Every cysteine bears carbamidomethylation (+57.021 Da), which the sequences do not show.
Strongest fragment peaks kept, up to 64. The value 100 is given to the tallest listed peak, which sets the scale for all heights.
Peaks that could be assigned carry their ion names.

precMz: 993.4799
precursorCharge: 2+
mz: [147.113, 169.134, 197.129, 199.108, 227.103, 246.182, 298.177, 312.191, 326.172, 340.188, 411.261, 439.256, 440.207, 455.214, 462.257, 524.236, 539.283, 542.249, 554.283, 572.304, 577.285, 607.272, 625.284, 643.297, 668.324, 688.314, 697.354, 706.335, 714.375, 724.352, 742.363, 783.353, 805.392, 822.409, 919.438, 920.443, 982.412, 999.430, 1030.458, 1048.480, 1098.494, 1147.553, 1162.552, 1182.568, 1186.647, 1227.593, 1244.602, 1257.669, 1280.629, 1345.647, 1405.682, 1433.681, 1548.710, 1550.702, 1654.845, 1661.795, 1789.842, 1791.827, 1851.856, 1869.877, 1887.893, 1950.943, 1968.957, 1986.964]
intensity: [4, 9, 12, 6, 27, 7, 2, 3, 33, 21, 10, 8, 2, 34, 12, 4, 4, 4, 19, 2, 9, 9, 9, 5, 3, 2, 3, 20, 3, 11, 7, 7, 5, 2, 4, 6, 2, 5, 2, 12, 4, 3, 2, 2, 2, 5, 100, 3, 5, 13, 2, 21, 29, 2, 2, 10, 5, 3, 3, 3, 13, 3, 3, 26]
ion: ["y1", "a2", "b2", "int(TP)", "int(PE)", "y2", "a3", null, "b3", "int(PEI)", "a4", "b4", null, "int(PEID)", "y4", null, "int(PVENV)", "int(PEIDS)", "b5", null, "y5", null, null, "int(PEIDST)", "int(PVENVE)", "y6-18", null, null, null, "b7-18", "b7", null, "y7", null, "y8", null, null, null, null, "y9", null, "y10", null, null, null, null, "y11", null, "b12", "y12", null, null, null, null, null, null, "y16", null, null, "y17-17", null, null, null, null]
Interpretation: VPEIDSTPVENVEDSEVK
Chance of being right: 0.99
Modified residues: none
Formula: C84H136N20O35
Calculated monoisotopic mass: 1984.9477 Da
Error: -1.2 ppm
Organism: Sordaria macrospora
Measured neutral mass: 1984.945 Da
Order not fixed by the main ion series: V1-P2, S15-E16

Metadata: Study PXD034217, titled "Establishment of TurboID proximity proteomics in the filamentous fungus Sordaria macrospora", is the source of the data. The sample was prepared from Sordaria macrospora. Recorded for this sample: material: mycelium; medium: Sordaria Westergaard's medium with 50 nM biotin and 40 mg/L arginine; time: 4 days growth; treatment: biotin boost 10 µM, 30 min; extract: biotin affinity purification (Strep-Tactin). Proteolysis was carried out with trypsin. Note that the instrument was Q Exactive HF. Fragments with a clear isotope pattern were recalculated as singly charged ions.